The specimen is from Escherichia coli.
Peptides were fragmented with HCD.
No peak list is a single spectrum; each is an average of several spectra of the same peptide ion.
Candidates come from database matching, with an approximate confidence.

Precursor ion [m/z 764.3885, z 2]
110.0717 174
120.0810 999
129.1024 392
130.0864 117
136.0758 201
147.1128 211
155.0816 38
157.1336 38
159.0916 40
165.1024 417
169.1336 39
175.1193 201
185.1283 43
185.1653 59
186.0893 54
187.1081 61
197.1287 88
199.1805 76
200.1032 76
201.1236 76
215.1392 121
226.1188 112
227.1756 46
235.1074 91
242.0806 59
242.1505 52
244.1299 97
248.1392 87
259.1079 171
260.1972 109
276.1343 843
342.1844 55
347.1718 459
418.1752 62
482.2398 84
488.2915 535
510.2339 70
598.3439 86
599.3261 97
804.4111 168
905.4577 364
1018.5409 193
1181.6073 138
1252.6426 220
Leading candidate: FQAYITGMQPMLK, probability 99%
Mods: none
Formula: C70H110N16O18S2
Monoisotopic mass: 1526.7625 Da
Source protein: Methyl-accepting chemotaxis protein III (trg, P05704)
Position in protein: 134-146
Species: Escherichia coli
Order taken from the database: F1-Q2, G7-Q9, P10-M11
Peak identities:
ion	m/z
immonium F	120.08
b(2)	276.13
y(4)	488.29
b(3)	347.17
y(1)-H2O	129.10
y(8)	905.46
y(11)	1252.64
y(1)	147.11
immonium Y	136.08
y(9)	1018.54
b(2)-NH3	259.11
y(7)	804.41
y(10)	1181.61
int. IT	215.14
y(1)-NH3	130.09
int. QP	226.12
y(2)	260.20
y(5)-NH3	599.33
int. AY	235.11
int. IT-H2O	197.13
a(2)	248.14
a(4)	482.24
int. QA	200.10
b(4)	510.23
int. TGMQ	418.18
int. PML	342.18